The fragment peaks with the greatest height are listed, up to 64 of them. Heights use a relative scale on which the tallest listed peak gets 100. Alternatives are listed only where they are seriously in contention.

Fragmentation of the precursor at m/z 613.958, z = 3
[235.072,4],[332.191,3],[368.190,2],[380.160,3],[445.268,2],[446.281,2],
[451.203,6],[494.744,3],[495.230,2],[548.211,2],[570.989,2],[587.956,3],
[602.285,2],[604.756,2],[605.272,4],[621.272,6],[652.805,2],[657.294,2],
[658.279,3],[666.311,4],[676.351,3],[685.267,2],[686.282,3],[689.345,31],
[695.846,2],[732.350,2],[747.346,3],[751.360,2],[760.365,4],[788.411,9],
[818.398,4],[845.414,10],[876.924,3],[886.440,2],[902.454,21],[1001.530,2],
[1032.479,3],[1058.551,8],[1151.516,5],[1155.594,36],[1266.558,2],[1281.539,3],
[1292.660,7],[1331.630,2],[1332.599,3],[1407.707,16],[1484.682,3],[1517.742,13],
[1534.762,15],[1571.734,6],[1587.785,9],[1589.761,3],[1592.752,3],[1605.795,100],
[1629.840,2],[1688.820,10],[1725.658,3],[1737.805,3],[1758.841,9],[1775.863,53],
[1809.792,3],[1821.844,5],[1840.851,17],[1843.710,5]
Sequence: CMAQNHPGVNVDELGQK
Certainty: confident, 99%
Modified residues: none
Chemical formula: C75H122N24O26S2
Theoretical neutral mass: 1838.8404 Da
From protein: Mucin-2 (Muc5b, E9Q5I3)
Organism: Mus musculus
Stretches of unproven order: C1-M2, Q4-N5, G15-K17
Matched peaks: 332.191 is y3, 368.190 is internal PGVN, 445.268 is y4, 451.203 is internal AQNH, 685.267 is b6, 689.345 is y6, 788.411 is y7, 902.454 is y8, 1001.530 is y9, 1058.551 is y10, 1151.516 is b11, 1155.594 is y11, 1266.558 is b12, 1292.660 is y12, 1517.742 is y14-17, 1534.762 is y14, 1587.785 is y15-18, 1605.795 is y15

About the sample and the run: Sampled organism(s): Mus musculus. Sample details: material: sperm from caudal epididymis; time: 8 weeks old; multiplexed genotypes: Tmem232 knockout and wild type. Enzymatic digestion was performed using trypsin. The peptides were measured on timsTOF Pro. Multiply charged fragments may be listed at their singly charged m/z, since the data were charge-deconvoluted.